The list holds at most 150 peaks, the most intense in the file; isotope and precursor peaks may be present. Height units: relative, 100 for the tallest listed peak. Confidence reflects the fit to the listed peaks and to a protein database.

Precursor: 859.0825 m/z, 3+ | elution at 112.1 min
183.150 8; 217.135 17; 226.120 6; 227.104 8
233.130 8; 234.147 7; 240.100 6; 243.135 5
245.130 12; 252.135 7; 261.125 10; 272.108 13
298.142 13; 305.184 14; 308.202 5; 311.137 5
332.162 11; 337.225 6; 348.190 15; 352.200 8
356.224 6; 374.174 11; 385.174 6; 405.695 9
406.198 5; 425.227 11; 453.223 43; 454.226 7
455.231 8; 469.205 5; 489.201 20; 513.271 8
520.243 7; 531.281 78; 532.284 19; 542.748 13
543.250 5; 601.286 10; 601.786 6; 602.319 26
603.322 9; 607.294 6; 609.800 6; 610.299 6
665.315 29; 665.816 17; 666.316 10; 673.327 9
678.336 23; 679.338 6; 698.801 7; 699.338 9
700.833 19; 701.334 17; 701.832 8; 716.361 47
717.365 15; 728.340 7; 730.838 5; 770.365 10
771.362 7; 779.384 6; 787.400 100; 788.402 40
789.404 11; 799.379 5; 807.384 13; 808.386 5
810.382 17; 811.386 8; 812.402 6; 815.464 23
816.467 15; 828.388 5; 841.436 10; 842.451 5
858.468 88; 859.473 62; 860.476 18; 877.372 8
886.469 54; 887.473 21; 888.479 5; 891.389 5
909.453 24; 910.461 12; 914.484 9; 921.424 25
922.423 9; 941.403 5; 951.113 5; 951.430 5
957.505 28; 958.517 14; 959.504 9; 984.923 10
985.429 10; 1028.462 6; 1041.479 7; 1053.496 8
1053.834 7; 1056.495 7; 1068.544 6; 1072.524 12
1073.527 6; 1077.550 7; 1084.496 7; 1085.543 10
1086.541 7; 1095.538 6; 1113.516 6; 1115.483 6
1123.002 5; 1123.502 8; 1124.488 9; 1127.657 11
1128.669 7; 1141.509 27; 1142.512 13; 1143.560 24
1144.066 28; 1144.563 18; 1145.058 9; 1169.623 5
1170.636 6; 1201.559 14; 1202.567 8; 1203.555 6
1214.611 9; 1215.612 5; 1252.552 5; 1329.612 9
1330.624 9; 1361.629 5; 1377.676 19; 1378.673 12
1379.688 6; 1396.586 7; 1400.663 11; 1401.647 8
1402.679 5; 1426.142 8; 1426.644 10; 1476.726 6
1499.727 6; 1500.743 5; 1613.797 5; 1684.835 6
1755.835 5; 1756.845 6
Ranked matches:
#1 ASMPFEDIAHVYEQAVANAPEASK | secure, 99%
Formula: C113H171N29O38S | Theoretical neutral mass: 2574.2061 Da | Explained intensity: 41% | Bond coverage: 13 of 23 | Precursor neutral mass: 2574.226 Da | Specificity: one end was not made by the enzyme | Residues whose order the peaks leave open: A1-M3, P4-I8, H10-V11, E13-Q14, P20-E21, S23-K24
Assigned peaks: 217.135 is internal-PF-CO, 227.104 is internal-PE, 234.147 is y2, 245.130 is internal-PF, 272.108 is b3-H2O, 298.142 is internal-APE, 305.184 is y3, 374.174 is internal-PFE, 385.174 is internal-PEAS, 489.201 is internal-PFED, 513.271 is y5-H2O, 520.243 is internal-VYEQ, 531.281 is y5, 532.284 is y5 isotope, 602.319 is y6, 603.322 is y6 isotope, 673.327 is internal-PFEDIA, 699.338 is y7-NH3, 716.361 is y7, 717.365 is y7 isotope, 770.365 is y8-NH3, 771.362 is y8-NH3 isotope, 787.400 is y8, 788.402 is y8 isotope, 789.404 is y8 2nd isotope, 886.469 is y9, 887.473 is y9 isotope, 888.479 is y9 2nd isotope, 891.389 is b8, 957.505 is y10, 1068.544 is y11-NH3, 1143.560 is y21^2, 1144.066 is y21^2 isotope, 1144.563 is y21^2 2nd isotope, 1145.058 is y21^2 3rd isotope, 1214.611 is y12, 1215.612 is y12 isotope, 1361.629 is b12, 1377.676 is y13, 1378.673 is y13 isotope, 1379.688 is y13 2nd isotope, 1613.797 is y15, 1684.835 is y16

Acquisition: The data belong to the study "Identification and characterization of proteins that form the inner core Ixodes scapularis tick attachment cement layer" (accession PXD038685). The study covers Ixodes scapularis and Oryctolagus cuniculus. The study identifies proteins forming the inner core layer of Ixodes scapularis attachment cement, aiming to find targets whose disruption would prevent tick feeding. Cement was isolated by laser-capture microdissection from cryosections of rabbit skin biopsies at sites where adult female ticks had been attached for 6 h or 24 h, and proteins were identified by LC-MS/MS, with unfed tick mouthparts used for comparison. Experimental condition: extract: urea protein extract, trypsin digest. The peptides result from digestion with trypsin. Instrument used: Q Exactive HF.